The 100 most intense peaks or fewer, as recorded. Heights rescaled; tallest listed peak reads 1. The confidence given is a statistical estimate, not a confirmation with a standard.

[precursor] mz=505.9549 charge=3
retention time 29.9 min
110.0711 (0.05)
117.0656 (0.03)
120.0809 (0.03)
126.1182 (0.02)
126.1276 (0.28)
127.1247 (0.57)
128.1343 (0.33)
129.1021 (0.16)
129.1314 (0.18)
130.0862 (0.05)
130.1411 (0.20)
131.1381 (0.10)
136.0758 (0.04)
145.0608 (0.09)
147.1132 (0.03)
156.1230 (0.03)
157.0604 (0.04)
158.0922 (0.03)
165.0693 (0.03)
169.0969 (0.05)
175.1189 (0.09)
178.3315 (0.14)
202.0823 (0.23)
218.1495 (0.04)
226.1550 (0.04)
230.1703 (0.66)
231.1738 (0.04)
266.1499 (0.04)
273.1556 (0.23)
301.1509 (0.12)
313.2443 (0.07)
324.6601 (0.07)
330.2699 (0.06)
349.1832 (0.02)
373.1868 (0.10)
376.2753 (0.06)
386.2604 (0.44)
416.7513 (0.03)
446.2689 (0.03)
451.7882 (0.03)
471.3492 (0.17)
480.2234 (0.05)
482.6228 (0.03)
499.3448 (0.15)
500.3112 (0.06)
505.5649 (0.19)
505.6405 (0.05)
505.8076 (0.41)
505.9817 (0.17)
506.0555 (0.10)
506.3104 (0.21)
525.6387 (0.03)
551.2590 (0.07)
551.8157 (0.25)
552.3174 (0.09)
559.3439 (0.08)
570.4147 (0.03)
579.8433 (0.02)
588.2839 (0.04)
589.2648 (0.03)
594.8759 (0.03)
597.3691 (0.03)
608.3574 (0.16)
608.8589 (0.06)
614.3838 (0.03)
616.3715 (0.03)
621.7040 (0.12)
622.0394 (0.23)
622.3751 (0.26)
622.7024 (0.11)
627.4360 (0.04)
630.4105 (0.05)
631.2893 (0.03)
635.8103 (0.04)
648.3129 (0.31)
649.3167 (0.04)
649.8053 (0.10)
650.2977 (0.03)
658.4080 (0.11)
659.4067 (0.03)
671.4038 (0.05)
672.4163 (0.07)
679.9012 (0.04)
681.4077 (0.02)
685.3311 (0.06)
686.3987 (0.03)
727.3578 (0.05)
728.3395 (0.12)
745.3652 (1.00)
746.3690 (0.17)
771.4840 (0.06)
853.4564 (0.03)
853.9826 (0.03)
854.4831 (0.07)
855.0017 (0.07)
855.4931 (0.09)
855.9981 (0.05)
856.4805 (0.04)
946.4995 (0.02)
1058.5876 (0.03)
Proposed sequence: SGGVIK[+229.1629]PPAMSSR, 99%
Monoisotopic mass: 1514.8442 Da; Precursor error: -0.9 ppm; Bond coverage: 10 of 12; Precursor neutral mass: 1514.843 Da
Matched peaks:
- a2, 117.0656
- tag reporter, 126.1182
- tag reporter, 126.1276
- tag reporter, 127.1247
- tag reporter, 128.1343
- tag reporter, 129.1314
- tag reporter, 130.1411
- tag reporter, 131.1381
- b2, 145.0608
- y1-NH3, 158.0922
- y1, 175.1189
- b3, 202.0823
- intact tag, 230.1703
- intact tag M+1, 231.1738
- PPA internal, 266.1499
- a4, 273.1556
- b4, 301.1509
- y6++, 324.6601
- y3, 349.1832
- y7++, 373.1868
- y4, 480.2234
- y5, 551.2590
- y8++, 551.8157
- y8++ M+1, 552.3174
- VIK[+229.1629] internal, 570.4147
- y9++, 608.3574
- y9++ M+1, 608.8589
- GVIK[+229.1629] internal, 627.4360
- y6-NH3, 631.2893
- y6, 648.3129
- y6 M+1, 649.3167
- y11++, 686.3987
- y7-H2O, 727.3578
- y7-NH3, 728.3395
- y7, 745.3652
- y7 M+1, 746.3690

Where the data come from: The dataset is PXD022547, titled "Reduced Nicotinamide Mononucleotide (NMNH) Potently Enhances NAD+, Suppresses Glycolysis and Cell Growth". Species of origin: Homo sapiens. Sample conditions: material: cultured cells. Enzyme used for proteolysis: trypsin. The instrument was Orbitrap Fusion Lumos, and the fragmentation method was HCD.